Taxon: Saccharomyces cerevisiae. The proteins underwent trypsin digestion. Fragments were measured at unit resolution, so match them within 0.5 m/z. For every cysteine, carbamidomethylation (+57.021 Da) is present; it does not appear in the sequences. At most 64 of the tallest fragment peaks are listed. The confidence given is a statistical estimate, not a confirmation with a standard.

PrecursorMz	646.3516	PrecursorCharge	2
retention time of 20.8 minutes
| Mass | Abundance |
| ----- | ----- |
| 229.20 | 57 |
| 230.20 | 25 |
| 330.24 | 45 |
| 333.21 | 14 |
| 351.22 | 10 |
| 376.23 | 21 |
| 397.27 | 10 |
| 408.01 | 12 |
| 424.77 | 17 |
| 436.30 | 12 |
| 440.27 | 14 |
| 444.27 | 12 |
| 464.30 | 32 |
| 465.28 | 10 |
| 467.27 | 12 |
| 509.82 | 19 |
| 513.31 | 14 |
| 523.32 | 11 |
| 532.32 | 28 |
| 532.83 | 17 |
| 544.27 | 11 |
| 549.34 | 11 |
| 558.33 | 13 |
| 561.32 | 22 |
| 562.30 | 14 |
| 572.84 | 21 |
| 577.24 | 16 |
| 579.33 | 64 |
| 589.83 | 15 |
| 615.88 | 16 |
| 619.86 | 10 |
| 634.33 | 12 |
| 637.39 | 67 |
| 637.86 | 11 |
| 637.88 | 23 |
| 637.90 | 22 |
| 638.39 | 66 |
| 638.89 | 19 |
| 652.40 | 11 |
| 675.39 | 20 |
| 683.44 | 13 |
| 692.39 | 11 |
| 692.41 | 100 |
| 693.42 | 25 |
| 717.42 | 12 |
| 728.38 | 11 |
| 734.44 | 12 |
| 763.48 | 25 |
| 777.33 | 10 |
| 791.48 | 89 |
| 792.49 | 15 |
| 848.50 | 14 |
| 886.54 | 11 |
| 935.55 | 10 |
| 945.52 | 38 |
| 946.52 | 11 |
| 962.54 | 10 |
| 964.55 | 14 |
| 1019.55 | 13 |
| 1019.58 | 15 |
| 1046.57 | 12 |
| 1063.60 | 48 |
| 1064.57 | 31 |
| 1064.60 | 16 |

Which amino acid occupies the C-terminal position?
That is leucine or isoleucine (L/I).

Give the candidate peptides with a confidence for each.
HNVIDLVGNTPL (confidence 0.99)

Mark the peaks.
y2	229.20
y3	330.24
b3-H2O	333.21
b3	351.22
a4	436.30
y4	444.27
b4	464.30
b4 iso1	465.28
b5-H2O	561.32
b5	579.33
p-H2O(2+)	637.39
b6-NH3	675.39
b6	692.41
b6 iso1	693.42
b7	791.48
b7 iso1	792.49
b8	848.50
b9-NH3	945.52
b9-NH3 iso1	946.52
b9	962.54
b10-NH3	1046.57
b10	1063.60
b10 iso1	1064.57

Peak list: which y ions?
y2, y3 and y4.

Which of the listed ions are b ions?
b3, b4, b5, b6, b7, b8, b9 and b10.

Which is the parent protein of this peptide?
Cystathionine beta-synthase (CYS4, P32582), residues 12 to 23.

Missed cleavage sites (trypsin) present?
None.